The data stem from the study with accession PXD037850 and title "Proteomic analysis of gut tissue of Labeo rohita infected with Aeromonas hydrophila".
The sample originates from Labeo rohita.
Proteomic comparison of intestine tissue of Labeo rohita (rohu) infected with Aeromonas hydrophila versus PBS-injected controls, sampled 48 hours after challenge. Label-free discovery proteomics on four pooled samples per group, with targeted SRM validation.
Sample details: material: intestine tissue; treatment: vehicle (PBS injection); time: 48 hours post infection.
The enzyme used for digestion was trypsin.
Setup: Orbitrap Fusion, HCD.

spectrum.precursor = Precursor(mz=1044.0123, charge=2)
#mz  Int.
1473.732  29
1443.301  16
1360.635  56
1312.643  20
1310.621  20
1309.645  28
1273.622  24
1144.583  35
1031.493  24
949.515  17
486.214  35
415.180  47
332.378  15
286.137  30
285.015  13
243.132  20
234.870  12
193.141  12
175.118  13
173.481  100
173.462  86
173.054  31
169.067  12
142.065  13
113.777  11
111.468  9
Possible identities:
1) [+43.0058]-ELEAQLSELQEDLELER	0.90
Modified residues: carbamylation on the N-terminus; Elemental formula: C87H143N23O36; Backbone bonds with an ion: 10 of 16; Precursor neutral mass: 2086.010 Da
Marked peaks: 173.054 b1, 175.118 y1, 243.132 int. LE, 286.137 b2, 415.180 b3, 486.214 b4, 1031.493 y8, 1144.583 y9, 1273.622 y10, 1360.635 y11, 1473.732 y12